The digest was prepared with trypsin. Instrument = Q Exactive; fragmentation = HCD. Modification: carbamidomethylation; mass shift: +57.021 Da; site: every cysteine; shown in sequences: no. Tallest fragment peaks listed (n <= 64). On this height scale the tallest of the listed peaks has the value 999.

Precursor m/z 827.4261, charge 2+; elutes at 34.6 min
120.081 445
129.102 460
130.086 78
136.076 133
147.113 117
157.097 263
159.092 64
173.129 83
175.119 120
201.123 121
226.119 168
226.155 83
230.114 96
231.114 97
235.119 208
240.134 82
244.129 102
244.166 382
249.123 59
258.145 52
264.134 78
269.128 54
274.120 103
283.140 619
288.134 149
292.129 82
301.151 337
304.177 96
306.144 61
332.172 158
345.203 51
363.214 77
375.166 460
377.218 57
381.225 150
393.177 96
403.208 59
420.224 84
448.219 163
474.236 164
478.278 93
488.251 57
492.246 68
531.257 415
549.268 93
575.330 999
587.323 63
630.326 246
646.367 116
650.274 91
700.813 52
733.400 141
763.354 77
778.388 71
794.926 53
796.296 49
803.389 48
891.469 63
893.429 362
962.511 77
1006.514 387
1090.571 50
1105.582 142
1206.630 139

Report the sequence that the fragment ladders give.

Precursor m/z 827.4261, charge 2+, neutral mass 1652.838 Da.

The y series goes from the C-terminus, and its starting value is water plus a proton (19.018):
y1 147.113: +128.095 = K
y2 244.166: +97.053 = P
y3 381.225: +137.059 = H
y4 478.278: +97.053 = P
y5 575.330: +97.052 = P
y6 646.367: +71.037 = A
y7 733.400: +87.033 = S
y8 893.429: +160.029 = C(+57.02)
y9 1006.514: +113.085 = L/I
y10 1105.582: +99.068 = V
y11 1206.630: +101.048 = T
Delta (MH+ - last y): 447.21 = a gap that this step does not resolve

Here is the b series, read from the N-terminus and starting from a proton (1.007):
b? 157.097: +156.090 = possibly R, or G + V (order not shown)
b? 244.129: +87.032 = S
b? 301.151: +57.022 = G
b? 448.219: +147.068 = F
b? 549.268: +101.049 = T

That gives {156.090}SGFTVLCSAPPHPK; these steps do not settle the rest. Read L as L or I.

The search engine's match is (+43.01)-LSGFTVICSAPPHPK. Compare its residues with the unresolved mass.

156.090 = (+43.01)-L (calculated 156.090)
Calculated mass 1652.834 Da; observed 1652.838 Da.

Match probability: 0.90
Identified fragments:
m/z 120.081: F immonium
m/z 129.102: a1
m/z 130.086: y1-NH3
m/z 147.113: y1
m/z 157.097: b1
m/z 173.129: int TV-CO
m/z 201.123: int TV
m/z 226.119: b2-H2O
m/z 226.155: y2-H2O
m/z 231.114: int FT-H2O
m/z 235.119: int PH
m/z 244.129: b2
m/z 244.166: y2
m/z 249.123: int FT
m/z 274.120: int IC
m/z 283.140: b3-H2O
m/z 288.134: int GFT-H2O
m/z 292.129: int SGF
m/z 301.151: b3
m/z 306.144: int GFT
m/z 332.172: int PPH
m/z 363.214: y3-H2O
m/z 381.225: y3
m/z 393.177: int SGFT
m/z 403.208: int APPH
m/z 420.224: a4
m/z 448.219: b4
m/z 474.236: int TVIC
m/z 478.278: y4
m/z 531.257: b5-H2O
m/z 549.268: b5
m/z 575.330: y5
m/z 630.326: b6-H2O
m/z 646.367: y6
m/z 733.400: y7
m/z 893.429: y8
m/z 1006.514: y9
m/z 1105.582: y10
m/z 1206.630: y11